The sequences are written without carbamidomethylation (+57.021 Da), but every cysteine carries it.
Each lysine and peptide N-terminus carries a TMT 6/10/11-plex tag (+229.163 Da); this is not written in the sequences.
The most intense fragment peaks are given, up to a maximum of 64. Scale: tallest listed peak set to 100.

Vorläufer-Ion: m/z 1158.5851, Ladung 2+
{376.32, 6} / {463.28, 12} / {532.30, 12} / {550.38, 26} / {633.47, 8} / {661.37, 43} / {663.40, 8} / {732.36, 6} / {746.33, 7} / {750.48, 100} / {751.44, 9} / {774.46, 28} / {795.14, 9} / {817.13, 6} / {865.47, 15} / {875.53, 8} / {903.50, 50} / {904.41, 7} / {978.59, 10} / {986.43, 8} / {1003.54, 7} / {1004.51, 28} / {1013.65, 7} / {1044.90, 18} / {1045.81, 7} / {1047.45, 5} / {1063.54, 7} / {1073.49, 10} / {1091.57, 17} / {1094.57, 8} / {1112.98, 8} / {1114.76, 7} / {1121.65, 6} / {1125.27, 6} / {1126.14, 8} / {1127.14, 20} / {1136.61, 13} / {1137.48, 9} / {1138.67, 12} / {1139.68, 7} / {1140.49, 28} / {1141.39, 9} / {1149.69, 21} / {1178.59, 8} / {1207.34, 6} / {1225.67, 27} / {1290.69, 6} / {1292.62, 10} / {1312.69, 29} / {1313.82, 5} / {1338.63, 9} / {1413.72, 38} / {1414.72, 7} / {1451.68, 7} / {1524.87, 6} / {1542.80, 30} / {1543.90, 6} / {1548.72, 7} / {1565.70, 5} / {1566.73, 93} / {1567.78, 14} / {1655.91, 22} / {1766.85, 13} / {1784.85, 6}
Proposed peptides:
1. SSQEIETSSCLDSLSSK, probability 99%
PTMs: only the fixed ones | Elemental formula: C89[13C]8H164N22[15N]2O38S | Share of listed intensity explained: 79% | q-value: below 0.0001 | From protein: Signal-induced proliferation-associated 1-like protein 1 (SIPA1L1, O43166) | Residues: 96-112 | Protein's organism: Homo sapiens | Measured neutral mass: 2315.156 Da | Order not shown by the fragments: S1-Q3, S16-K17
Fragment ions: {"y2": 463.28, "b3": 532.30, "y3": 550.38, "a4": 633.47, "b4": 661.37, "y4": 663.40, "a5": 746.33, "y5": 750.48, "y5 iso1": 751.44, "b5": 774.46, "y6": 865.47, "a6": 875.53, "b6": 903.50, "b6 iso1": 904.41, "y7": 978.59, "b7-H2O": 986.43, "b7": 1004.51, "a8": 1063.54, "b8-H2O": 1073.49, "b8": 1091.57, "y8-NH3": 1121.65, "y8": 1138.67, "y8 iso1": 1139.68, "p-H2O²⁺": 1149.69, "b9": 1178.59, "y9": 1225.67, "y10": 1312.69, "y10 iso1": 1313.82, "b10": 1338.63, "y11": 1413.72, "y11 iso1": 1414.72, "b11": 1451.68, "y12-H2O": 1524.87, "y12": 1542.80, "y12 iso1": 1543.90, "b12-H2O": 1548.72, "b12": 1566.73, "b12 iso1": 1567.78, "y13": 1655.91, "b14": 1766.85, "y14": 1784.85}

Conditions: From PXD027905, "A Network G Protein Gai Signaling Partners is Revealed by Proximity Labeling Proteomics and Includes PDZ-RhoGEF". This sample is of Homo sapiens origin. Digestion was done with trypsin. Note that the data were acquired on Orbitrap Fusion with CID fragmentation. Low-resolution MS/MS; allow 0.5 m/z on fragment masses.